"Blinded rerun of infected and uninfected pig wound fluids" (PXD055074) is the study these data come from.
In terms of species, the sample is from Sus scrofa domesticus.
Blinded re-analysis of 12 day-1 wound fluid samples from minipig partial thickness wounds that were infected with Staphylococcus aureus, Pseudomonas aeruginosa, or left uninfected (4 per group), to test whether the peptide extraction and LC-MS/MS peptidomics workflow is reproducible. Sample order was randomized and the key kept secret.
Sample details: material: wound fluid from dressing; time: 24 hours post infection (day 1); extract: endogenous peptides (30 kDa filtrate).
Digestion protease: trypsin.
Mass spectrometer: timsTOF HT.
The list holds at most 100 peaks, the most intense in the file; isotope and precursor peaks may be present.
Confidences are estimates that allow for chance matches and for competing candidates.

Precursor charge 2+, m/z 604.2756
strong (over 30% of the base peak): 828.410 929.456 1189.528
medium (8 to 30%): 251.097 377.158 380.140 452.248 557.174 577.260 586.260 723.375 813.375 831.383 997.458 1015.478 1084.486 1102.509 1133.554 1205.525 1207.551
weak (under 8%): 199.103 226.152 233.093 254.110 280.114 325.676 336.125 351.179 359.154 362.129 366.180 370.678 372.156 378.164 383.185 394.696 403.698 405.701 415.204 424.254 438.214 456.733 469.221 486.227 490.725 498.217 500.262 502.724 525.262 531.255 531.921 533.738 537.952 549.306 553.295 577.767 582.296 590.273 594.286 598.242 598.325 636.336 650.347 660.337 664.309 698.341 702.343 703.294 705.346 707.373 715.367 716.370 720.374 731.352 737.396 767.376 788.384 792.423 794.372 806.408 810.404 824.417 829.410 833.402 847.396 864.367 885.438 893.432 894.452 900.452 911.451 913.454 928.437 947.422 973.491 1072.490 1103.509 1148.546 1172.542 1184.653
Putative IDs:
1. DYTPKPEPSSS 99%
Modifications: none | Chemical formula: C52H78N12O21 | Precursor error: -3.1 ppm | Matched intensity: 54% | Bonds covered: 8 of 10 | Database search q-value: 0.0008 | Taxon: Sus scrofa | Peptide ends: one end was not made by the enzyme
Assigned peaks: 226.15 (PK internal) | 251.10 (a2) | 280.11 (y3) | 359.15 (y4-H2O) | 362.13 (b3-H2O) | 366.18 (y7 2+) | 377.16 (y4) | 378.16 (y4 isotope) | 380.14 (b3) | 405.70 (y8-H2O 2+) | 424.25 (TPKP internal) | 452.25 (PKPE internal) | 498.22 (PEPSS internal) | 636.34 (PKPEPS internal) | 702.34 (b6) | 731.35 (y7) | 810.40 (y8-H2O) | 813.38 (b7-H2O) | 828.41 (y8) | 829.41 (y8 isotope) | 831.38 (b7) | 911.45 (y9-H2O) | 928.44 (b8) | 929.46 (y9) | 997.46 (b9-H2O) | 1015.48 (b9) | 1084.49 (b10-H2O) | 1102.51 (b10) | 1103.51 (b10 isotope) | 1207.55 (precursor)